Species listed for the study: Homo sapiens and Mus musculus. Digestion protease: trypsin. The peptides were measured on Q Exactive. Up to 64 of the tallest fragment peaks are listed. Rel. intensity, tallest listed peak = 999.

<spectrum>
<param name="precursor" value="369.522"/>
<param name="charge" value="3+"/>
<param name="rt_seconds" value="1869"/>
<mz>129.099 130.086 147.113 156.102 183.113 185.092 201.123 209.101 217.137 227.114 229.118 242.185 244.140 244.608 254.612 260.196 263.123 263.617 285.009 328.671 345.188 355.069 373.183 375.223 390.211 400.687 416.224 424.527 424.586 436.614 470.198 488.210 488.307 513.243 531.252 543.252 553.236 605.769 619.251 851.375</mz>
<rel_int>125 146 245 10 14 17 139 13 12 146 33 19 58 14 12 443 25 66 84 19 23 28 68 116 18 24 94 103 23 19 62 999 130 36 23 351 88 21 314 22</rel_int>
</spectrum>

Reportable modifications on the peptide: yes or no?
No, nothing to report.

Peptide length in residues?
It has 9 residues.

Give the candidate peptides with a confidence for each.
{"SREDMIDIK": "99%"}

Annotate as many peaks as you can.
mz,ion
147.113,y1 +K
260.196,y2 +I
375.223,y3 +D
488.307,y4 +I
244.140,b2 +SR
373.183,b3 +E
488.210,b4 +D
244.608,b4 2+
619.251,b5 +M
130.086,y1-NH3
242.185,y2-H2O
227.114,b2-NH3
470.198,b4-H2O
345.188,a3
201.123,internal-ID-CO
229.118,internal-ID

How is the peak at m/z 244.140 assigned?
The peak at m/z 244.140 comes from b2, that is, the first 2 residues (SR), charge 1+.